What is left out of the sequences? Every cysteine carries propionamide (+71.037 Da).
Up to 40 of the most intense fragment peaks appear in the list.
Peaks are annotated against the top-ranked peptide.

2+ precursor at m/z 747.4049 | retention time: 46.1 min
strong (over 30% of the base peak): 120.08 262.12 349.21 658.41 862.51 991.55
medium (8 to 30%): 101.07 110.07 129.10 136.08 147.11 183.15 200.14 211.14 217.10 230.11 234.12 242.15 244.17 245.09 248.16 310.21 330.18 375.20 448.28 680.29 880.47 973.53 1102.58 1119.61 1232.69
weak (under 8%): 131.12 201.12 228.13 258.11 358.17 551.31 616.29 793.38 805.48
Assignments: 101.07 -> immonium Q | 120.08 -> immonium F | 129.10 -> y1-H2O | 147.11 -> y1 | 183.15 -> PL-CO internal | 200.14 -> NL-CO internal | 201.12 -> VT internal | 211.14 -> PL internal | 228.13 -> NL internal | 230.11 -> QE-CO internal | 234.12 -> a2 | 242.15 -> LQ internal | 245.09 -> b2-NH3 | 248.16 -> y2 | 258.11 -> QE internal | 262.12 -> b2 | 310.21 -> PLV internal | 349.21 -> y3 | 358.17 -> b3-NH3 | 375.20 -> b3 | 448.28 -> y4 | 551.31 -> y10-H2O^2 | 658.41 -> y6 | 805.48 -> y7 | 862.51 -> y8 | 973.53 -> y9-H2O | 991.55 -> y9 | 1102.58 -> y10-NH3 | 1119.61 -> y10 | 1232.69 -> y11
First choice: FNLQEGFPLVTTK
Probability: 99%
PTMs: none | Formula: C70H108N16O20 | Calculated mass: 1492.7926 Da | Intensity explained: 83% | Neutral mass: 1492.795 Da

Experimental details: The digesting enzyme was trypsin. Recorded on Q Exactive.